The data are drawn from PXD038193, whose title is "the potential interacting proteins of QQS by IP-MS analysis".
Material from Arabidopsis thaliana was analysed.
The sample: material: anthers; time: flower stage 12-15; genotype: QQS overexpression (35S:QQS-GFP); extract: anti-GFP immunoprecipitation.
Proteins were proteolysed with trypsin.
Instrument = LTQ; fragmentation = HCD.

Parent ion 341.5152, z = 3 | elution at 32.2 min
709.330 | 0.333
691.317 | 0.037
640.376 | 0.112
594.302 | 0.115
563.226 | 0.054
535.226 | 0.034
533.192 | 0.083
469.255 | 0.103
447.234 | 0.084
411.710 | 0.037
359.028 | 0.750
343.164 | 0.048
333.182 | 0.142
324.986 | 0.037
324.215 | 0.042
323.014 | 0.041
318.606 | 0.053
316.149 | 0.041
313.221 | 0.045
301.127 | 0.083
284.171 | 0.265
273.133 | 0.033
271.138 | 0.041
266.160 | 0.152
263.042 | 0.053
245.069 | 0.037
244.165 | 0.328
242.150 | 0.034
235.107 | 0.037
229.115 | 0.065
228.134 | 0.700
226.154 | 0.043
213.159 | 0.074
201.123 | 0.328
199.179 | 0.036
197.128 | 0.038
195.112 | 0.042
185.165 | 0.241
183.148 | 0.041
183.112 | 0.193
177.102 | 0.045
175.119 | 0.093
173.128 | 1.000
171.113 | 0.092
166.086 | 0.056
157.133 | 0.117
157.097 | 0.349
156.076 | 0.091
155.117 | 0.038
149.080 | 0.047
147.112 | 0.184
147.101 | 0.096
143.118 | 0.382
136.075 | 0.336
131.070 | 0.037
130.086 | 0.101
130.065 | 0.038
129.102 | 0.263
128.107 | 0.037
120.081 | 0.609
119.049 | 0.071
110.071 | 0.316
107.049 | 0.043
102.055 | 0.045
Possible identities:
- LSLDFYHK | 99%
Mods: none
Molecular formula: C49H71N11O13
Theoretical neutral mass: 1021.5233 Da
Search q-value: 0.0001
Neutral mass: 1021.524 Da
Fragment assignments:
a2 173.128
immonium F 120.081
immonium Y 136.075
y5 709.330
b2 201.123
immonium H 110.071
y2 284.171
y1-H2O 129.102
b2-H2O 183.112
y1 147.112
y2-H2O 266.160
y4 594.302
y1-NH3 130.086
y3 447.234
YH internal 301.127
DFYH internal 563.226
SLD internal 316.149
y6^2 411.710
y5-H2O 691.317
YH-CO internal 273.133